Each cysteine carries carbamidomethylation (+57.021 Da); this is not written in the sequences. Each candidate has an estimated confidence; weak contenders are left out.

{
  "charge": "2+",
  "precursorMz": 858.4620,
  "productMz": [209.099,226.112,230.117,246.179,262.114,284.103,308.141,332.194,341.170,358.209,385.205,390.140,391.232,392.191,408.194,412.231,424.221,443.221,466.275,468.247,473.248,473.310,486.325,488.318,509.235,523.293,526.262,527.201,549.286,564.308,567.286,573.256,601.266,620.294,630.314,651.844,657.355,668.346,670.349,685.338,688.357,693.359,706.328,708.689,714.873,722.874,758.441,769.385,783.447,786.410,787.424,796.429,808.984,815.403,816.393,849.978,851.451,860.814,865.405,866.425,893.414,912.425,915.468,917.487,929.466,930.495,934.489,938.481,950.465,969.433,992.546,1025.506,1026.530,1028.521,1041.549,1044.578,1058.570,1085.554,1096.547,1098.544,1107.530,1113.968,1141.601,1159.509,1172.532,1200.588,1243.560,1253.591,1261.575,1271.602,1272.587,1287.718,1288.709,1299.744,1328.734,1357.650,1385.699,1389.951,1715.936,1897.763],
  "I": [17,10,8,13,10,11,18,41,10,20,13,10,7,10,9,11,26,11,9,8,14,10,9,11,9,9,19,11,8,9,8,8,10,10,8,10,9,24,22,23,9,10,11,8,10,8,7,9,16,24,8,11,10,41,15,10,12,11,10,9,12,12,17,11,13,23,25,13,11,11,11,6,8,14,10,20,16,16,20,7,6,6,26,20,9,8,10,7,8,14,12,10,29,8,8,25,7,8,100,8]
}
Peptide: NADKPFLFYFNIVK (secure, 99%)
Modified residues: none | Elemental formula: C85H122N18O20 | Bond coverage: 8 of 13 | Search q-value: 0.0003 | Residues whose order the peaks leave open: N1-K4, F6-L7, V13-K14
Peaks accounted for:
- b11, 1357.650
- b7, 786.410
- y7, 930.495
- b9, 1096.547
- b5, 526.262
- b8-H2O, 915.468
- y6, 783.447
- y2, 246.179
- b7-NH3++, 385.205
- y10, 1287.718
- y4, 473.310
- b7-NH3, 769.385
- b5-NH3, 509.235

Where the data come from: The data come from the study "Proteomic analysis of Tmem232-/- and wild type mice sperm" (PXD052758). Source organism: Mus musculus. The enzyme used for digestion was trypsin. Instrument of acquisition: timsTOF Pro. These are deconvoluted peaks, so an ion of higher charge, the precursor included, can appear at its 1+ m/z.